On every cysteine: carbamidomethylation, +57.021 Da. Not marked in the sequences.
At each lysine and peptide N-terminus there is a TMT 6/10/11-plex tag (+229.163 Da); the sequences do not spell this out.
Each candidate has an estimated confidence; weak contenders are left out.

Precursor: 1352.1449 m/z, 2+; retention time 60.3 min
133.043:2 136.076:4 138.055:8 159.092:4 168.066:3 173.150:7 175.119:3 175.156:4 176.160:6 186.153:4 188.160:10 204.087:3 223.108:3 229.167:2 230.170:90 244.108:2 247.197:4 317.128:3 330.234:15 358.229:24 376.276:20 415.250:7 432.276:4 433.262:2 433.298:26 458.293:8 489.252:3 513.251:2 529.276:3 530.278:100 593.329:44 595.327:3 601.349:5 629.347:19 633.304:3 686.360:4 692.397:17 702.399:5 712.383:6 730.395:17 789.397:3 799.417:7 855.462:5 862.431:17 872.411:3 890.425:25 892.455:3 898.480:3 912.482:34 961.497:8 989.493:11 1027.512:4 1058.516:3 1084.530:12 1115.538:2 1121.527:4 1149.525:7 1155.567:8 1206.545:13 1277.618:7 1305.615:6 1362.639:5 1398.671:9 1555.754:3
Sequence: QGDVTCVCGVGWAGDGYVCGK
How sure: near certain
Chemical formula: C109[13C]8H181N29[15N]2O36S3
Precursor error: +3.5 ppm
Backbone bonds with an ion: 20 of 20
From protein: Thrombospondin-4 (Thbs4, Q9Z1T2)
Observed mass: 2702.275 Da
Order not shown by the fragments: none
Annotated peaks:
* 133.043 = imm. C(cam)
* 136.076 = imm. Y
* 159.092 = imm. W
* 230.170 = whole tag
* 244.108 = GW internal
* 317.128 = VCG internal
* 330.234 = a1
* 358.229 = b1
* 376.276 = y1
* 415.250 = b2
* 433.298 = y2
* 513.251 = b3-NH3
* 530.278 = b3
* 593.329 = y3
* 601.349 = a4
* 629.347 = b4
* 692.397 = y4
* 702.399 = a5
* 712.383 = b5-H2O
* 730.395 = b5
* 855.462 = y5
* 862.431 = a6
* 872.411 = b6-H2O
* 890.425 = b6
* 912.482 = y6
* 961.497 = a7
* 989.493 = b7
* 1027.512 = y7
* 1084.530 = y8
* 1121.527 = a8
* 1149.525 = b8
* 1155.567 = y9
* 1206.545 = b9
* 1277.618 = a10
* 1305.615 = b10
* 1362.639 = b11
* 1398.671 = y11

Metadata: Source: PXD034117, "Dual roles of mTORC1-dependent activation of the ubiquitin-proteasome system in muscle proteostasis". The specimen is from Mus musculus. Experimental condition: material: skeletal muscle. The proteins were cleaved with trypsin. These spectra were measured on Q Exactive HF.